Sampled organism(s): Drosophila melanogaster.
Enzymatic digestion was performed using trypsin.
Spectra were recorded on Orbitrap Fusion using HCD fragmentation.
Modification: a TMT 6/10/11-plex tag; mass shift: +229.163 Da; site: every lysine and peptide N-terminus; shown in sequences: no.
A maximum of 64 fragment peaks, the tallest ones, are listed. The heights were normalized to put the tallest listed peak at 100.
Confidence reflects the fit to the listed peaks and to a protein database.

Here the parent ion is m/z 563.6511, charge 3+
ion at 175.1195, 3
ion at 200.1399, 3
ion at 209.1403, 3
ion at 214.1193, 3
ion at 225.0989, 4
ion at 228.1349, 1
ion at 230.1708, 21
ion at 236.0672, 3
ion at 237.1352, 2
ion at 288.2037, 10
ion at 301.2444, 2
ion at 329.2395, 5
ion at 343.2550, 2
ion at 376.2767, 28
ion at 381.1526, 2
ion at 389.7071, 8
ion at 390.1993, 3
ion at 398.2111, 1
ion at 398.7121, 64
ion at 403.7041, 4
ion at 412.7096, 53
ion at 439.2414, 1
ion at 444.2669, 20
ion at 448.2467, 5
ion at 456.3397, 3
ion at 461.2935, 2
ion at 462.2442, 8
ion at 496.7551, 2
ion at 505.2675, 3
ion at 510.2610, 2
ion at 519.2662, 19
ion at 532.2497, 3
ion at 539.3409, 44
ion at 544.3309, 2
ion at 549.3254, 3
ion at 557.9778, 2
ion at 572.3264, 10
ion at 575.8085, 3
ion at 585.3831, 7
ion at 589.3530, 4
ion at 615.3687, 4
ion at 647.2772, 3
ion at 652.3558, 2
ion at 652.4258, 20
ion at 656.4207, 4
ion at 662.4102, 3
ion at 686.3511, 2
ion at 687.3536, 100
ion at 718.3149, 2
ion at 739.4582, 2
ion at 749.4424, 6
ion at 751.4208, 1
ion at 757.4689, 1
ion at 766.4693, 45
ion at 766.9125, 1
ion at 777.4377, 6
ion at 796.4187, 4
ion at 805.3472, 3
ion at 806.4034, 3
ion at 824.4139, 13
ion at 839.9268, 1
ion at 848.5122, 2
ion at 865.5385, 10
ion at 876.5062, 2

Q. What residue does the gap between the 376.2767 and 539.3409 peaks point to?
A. Gap 163.0642: tyrosine (Y), residue mass 163.0633.

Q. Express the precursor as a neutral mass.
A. (m/z − 1.00728) × 3 = 1687.931 Da.

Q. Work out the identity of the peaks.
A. 200.14 (internal-NL-CO), 209.14 (internal-HV-CO), 214.12 (internal-VN), 228.13 (internal-NL), 230.17 (cleaved tag), 237.14 (internal-HV), 301.24 (a1), 329.24 (b1), 376.28 (y1), 381.15 (internal-QDH), 403.70 (b5-H2O++), 412.71 (b5++), 444.27 (b2), 462.24 (b6++), 510.26 (b7-H2O++), 519.27 (b7++), 539.34 (y2), 544.33 (a3), 557.98 (parent-NH3+++), 572.33 (b3), 575.81 (b8++), 652.43 (y3), 687.35 (b4), 749.44 (y4-NH3), 766.47 (y4), 796.42 (a5), 806.40 (b5-H2O), 824.41 (b5), 848.51 (y5-NH3), 865.54 (y5)

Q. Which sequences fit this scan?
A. VDQDHVNLYK
Estimated confidence: secure
Probable second peptide in the scan: LLEATQSADENNR/3 at m/z 563.96, with 175.12 (y1), 456.34 (b2), 532.25 (y4), 585.38 (b3), 647.28 (y5), 656.42 (b4), 718.31 (y6), 757.47 (b5), 805.35 (y7)